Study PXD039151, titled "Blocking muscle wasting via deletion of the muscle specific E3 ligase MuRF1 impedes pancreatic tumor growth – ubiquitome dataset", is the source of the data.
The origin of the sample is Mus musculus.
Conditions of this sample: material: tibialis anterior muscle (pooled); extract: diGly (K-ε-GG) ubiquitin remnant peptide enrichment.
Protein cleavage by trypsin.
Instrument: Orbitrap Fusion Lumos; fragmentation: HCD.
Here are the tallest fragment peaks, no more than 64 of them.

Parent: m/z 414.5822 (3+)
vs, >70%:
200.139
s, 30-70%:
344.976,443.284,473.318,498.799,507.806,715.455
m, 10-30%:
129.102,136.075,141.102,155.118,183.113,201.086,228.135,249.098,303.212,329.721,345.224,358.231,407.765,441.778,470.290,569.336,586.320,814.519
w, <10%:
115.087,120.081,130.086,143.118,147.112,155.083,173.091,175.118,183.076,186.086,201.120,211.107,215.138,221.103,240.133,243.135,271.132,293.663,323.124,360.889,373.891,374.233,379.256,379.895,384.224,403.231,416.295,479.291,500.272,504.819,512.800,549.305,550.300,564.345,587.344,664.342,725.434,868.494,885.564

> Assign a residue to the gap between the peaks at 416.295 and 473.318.
Gap of 57.023 observed, consistent with residue mass 57.021 for glycine (G).

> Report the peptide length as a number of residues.
Number of residues: 10.

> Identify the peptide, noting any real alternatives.
1. NIEAVK(+114.04)GLRK 99%

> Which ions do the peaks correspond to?
- 129.102: y1-H2O
- 130.086: y1-NH3
- 147.112: y1
- 173.091: internal EA-CO
- 183.076: internal EA-H2O
- 200.139: a2
- 201.086: internal EA
- 211.107: b2-NH3
- 215.138: internal IE-CO
- 228.135: b2
- 243.135: internal IE
- 303.212: y2
- 358.231: y5²⁺
- 407.765: y6²⁺
- 416.295: y3
- 443.284: y7²⁺
- 473.318: y4
- 498.799: y8-H2O²⁺
- 507.806: y8²⁺
- 564.345: y9²⁺
- 715.455: y5
- 814.519: y6
- 885.564: y7

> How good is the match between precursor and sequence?
The m/z calculates to 414.5823, so the error is -0.3 ppm.

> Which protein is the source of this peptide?
Myosin-4 (Myh4, Q5SX39), residues 1837 to 1846 (shared; other genes: 1).